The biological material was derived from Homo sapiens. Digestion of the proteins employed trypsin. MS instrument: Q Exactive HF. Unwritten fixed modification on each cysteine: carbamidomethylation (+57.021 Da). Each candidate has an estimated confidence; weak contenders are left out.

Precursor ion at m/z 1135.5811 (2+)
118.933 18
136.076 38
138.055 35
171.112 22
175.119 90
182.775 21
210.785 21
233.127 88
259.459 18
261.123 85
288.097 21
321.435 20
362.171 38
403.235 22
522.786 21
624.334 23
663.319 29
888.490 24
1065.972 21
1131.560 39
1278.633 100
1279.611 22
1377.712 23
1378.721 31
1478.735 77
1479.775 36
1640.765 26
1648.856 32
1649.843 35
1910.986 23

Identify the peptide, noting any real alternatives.
YPTPYGITVFENSIIWVDR
Confidence: confident
Alternative assignments: none close

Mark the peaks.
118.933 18 unassigned
136.076 38 imm(Y)
138.055 35 unassigned
171.112 22 int(GI)
175.119 90 y1
182.775 21 unassigned
210.785 21 unassigned
233.127 88 a2
259.459 18 unassigned
261.123 85 b2
288.097 21 unassigned
321.435 20 unassigned
362.171 38 b3
403.235 22 unassigned
522.786 21 unassigned
624.334 23 unassigned
663.319 29 unassigned
888.490 24 y7
1065.972 21 unassigned
1131.560 39 y9
1278.633 100 y10
1279.611 22 unassigned
1377.712 23 y11
1378.721 31 y11 isotope
1478.735 77 y12
1479.775 36 unassigned
1640.765 26 unassigned
1648.856 32 y14
1649.843 35 unassigned
1910.986 23 unassigned

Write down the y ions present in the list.
y1, y7, y9, y10, y11, y12 and y14.

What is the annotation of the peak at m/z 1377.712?
The signal at m/z 1377.712 corresponds to y11, namely the last 11 residues (VFENSIIWVDR), charge 1+.